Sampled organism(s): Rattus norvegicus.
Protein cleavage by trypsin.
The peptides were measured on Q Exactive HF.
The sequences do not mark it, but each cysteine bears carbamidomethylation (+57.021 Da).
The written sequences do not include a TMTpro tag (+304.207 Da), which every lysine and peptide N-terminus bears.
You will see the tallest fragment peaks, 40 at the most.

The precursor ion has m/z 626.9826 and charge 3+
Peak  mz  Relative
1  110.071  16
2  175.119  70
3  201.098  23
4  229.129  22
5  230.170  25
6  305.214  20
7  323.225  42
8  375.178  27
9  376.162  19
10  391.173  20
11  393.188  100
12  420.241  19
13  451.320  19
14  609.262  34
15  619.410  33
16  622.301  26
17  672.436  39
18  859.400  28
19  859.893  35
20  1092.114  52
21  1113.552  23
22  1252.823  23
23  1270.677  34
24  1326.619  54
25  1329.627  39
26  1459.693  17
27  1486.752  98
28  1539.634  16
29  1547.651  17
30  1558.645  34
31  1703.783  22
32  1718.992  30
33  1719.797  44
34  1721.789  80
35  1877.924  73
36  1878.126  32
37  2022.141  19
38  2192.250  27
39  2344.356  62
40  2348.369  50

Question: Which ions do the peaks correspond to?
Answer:
  175.119 y1 +R
  393.188 y2 +W(diox)
  609.262 y4 +TD
  1459.693 y9
  420.241 b1 +D
  622.301 b3 +SD
  1270.677 b6 +KTD
  1486.752 b8 +TD
  375.178 y2-H2O
  376.162 y2-NH3
  305.214 cleaved tag

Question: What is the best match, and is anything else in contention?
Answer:
#1 DSDKTDTDW(diox)R (90%)

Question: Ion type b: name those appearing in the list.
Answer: b1, b3, b6 and b8.